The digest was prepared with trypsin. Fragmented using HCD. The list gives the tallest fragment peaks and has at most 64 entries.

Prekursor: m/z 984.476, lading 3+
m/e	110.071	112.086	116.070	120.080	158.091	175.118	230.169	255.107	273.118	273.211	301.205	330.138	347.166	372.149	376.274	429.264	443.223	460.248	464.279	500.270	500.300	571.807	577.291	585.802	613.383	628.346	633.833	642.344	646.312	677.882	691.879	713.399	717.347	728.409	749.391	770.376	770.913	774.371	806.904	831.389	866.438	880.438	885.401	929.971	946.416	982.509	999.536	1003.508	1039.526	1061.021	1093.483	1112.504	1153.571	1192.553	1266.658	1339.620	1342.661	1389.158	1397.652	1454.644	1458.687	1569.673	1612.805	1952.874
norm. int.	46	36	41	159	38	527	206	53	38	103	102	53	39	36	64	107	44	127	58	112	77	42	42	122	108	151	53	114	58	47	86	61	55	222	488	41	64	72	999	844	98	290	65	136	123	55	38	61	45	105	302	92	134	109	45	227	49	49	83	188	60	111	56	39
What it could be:
#1 [TMT6plex]-AQALDRDGNLVDDFVFDGGAGEIGDR: almost certain
Share of listed intensity explained: 86%
Bond coverage: 21 of 25
Stretches of unproven order: R6-D7, G8-N9, G21-E22, G24-D25
Assignments: 175.118 = y1, 347.166 = y3, 460.248 = y4, 646.312 = y6, 717.347 = y7, 774.371 = y8, 831.389 = y9, 946.416 = y10, 1093.483 = y11, 1192.553 = y12, 1339.620 = y13, 1454.644 = y14, 1569.673 = y15, 1952.874 = y19, 1112.504 = y21 2+, 301.205 = b1, 429.264 = b2, 500.300 = b3, 613.383 = b4, 728.409 = b5, 999.536 = b7, 500.270 = b7 2+, 585.802 = b9 2+, 642.344 = b10 2+, 691.879 = b11 2+, 749.391 = b12 2+, 1612.805 = b13, 806.904 = b13 2+, 880.438 = b14 2+, 929.971 = b15 2+, 1003.508 = b16 2+, 1061.021 = b17 2+, 1389.158 = b25 2+, 158.091 = y1-NH3, 273.118 = y2-NH3, 330.138 = y3-NH3, 443.223 = y4-NH3, 982.509 = b7-NH3, 1039.526 = b8-NH3, 577.291 = b9-NH3 2+, 1266.658 = b10-NH3, 633.833 = b10-NH3 2+, 273.211 = a1, 112.086 = imm(R-NH3), 120.080 = imm(F), 230.169 = whole tag